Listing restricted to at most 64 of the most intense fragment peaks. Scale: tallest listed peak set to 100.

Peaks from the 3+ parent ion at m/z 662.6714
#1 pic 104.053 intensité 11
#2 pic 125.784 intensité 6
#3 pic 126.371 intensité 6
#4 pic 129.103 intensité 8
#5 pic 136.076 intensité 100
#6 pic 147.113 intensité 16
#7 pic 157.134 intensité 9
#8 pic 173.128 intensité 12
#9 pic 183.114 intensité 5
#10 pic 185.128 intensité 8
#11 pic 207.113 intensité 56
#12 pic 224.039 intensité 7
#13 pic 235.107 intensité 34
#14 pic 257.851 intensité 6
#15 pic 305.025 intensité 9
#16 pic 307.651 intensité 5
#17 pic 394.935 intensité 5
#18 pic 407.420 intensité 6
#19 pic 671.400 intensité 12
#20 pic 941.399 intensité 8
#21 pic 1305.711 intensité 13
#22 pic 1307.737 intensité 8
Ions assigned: {"y1 +K": 147.113, "y6": 671.400, "y12": 1305.711, "b2 +YA": 235.107, "y1-H2O": 129.103, "a2": 207.113, "immonium M": 104.053, "immonium Y": 136.076}
Leading candidate: YAMDSLPETGIHPSQVLK (confidence 60%)
Observed mass: 1984.992 Da

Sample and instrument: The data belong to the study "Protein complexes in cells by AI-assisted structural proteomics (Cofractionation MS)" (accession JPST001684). Organism(s): Bacillus subtilis subsp. subtilis str. 168. Experimental condition: strain: 168. Proteolysis was carried out with trypsin. Data were collected on Q Exactive.